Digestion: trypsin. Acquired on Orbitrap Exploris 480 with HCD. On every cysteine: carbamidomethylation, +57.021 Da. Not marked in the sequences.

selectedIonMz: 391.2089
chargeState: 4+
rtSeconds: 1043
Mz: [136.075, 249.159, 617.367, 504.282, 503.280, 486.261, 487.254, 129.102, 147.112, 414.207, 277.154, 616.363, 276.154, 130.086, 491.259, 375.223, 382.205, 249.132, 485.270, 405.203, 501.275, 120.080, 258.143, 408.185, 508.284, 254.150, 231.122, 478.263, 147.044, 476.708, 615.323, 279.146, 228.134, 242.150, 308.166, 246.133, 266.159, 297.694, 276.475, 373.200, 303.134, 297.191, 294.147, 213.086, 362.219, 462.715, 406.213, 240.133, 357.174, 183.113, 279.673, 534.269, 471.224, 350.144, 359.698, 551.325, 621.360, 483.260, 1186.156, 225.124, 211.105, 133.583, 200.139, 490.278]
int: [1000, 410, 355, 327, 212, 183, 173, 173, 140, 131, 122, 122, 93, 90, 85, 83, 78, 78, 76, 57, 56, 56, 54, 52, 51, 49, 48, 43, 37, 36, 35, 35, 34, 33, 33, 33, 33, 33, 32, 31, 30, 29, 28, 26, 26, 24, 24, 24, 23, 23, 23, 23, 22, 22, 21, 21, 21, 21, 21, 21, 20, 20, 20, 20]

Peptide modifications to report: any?
Yes, this peptide carries oxidation on M12.

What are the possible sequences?
KHLEINPDHAIM(+15.99)K
Confidence in the match: 0.99
Other contenders: n/a

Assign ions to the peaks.
y1-H2O at 129.102; y1 at 147.112; y7(2+) at 414.207; y1-NH3 at 130.086; b4-NH3 at 491.259; y7-CH4SO(2+) at 382.205; b2-NH3 at 249.132; y7-H2O(2+) at 405.203; b4 at 508.284; y4-NH3(2+) at 231.122; y4 at 478.263; y5 at 615.323; y5(2+) at 308.166; b4-NH3(2+) at 246.133; b2 at 266.159; y7(3+) at 276.475; y2 at 294.147; b3-NH3 at 362.219; y8-NH3(2+) at 462.715; int. EIN at 357.174; b9-NH3(2+) at 534.269; y8(2+) at 471.224; int. PDH at 350.144; b6-NH3(2+) at 359.698; y5-CH4SO at 551.325; b5 at 621.360; b2(2+) at 133.583; b4-H2O at 490.278

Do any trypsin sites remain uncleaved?
Yes; the enzyme missed 1, after K1.